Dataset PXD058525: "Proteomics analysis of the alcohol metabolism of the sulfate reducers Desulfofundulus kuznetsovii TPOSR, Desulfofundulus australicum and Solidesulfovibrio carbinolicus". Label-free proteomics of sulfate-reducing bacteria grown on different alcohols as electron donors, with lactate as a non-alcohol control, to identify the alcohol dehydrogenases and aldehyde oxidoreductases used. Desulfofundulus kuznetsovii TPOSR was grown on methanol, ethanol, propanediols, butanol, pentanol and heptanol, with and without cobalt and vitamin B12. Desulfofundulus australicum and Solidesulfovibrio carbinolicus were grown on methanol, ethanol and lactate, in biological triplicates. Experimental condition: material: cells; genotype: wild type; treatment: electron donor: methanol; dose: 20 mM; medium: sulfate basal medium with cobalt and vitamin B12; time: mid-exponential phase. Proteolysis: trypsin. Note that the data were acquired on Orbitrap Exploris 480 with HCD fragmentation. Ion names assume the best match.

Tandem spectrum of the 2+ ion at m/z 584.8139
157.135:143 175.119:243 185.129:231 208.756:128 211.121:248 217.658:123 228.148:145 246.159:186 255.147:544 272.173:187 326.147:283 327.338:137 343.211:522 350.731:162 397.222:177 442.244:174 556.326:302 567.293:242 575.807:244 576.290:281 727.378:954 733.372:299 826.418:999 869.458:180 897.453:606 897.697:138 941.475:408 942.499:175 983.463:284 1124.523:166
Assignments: 175.119 is y1+; 272.173 is y2+; 343.211 is y3+; 727.378 is y7+; 941.475 is y9+; 228.148 is b2+; 442.244 is b4+; 826.418 is b8+; 897.453 is b9+; 255.147 is y2-NH3+; 211.121 is b2-NH3+; 326.147 is b3-NH3+; 869.458 is a9+; 575.807 is precursor-H2O++; 576.290 is precursor-NH3++
Best candidate: ARDVPSAEAPR (very high)
Modified residues: none
Monoisotopic mass: 1167.5996 Da
Precursor error: +11.6 ppm
Matched intensity: 68%
Bonds covered: 5 of 10
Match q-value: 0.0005
Order not shown by the fragments: A1-R2, D3-V4, P5-E8